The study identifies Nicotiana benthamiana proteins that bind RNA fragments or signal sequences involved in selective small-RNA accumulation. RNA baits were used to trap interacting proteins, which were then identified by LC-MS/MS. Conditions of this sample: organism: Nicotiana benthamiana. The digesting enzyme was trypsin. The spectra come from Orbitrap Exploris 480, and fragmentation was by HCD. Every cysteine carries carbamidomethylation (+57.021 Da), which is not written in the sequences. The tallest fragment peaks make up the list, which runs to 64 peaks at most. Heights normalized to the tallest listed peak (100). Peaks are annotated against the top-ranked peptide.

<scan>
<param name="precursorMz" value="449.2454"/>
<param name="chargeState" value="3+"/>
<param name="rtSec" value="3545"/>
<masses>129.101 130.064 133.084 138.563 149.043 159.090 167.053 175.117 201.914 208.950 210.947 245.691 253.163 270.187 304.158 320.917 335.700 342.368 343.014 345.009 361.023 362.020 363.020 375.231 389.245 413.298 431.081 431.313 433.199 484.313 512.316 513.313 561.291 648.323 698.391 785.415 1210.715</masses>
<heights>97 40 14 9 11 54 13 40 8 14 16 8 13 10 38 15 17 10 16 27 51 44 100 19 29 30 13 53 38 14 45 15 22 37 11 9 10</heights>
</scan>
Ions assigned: 175.117 y(1) +R, 304.158 y(2) +E, 433.199 y(3) +E, 561.291 y(4) +K, 648.323 y(5) +S, 270.187 b(2) +LR, 512.316 b(4) +IE, 698.391 b(5) +W, 785.415 b(6) +S, 253.163 b(2)-NH3, 159.090 immonium W
Hits:
- LRIEWSKEER	99%
Mods: none
Matched intensity: 32%
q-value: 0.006
Observed mass: 1344.714 Da
Residues whose order the peaks leave open: L1-R2, I3-E4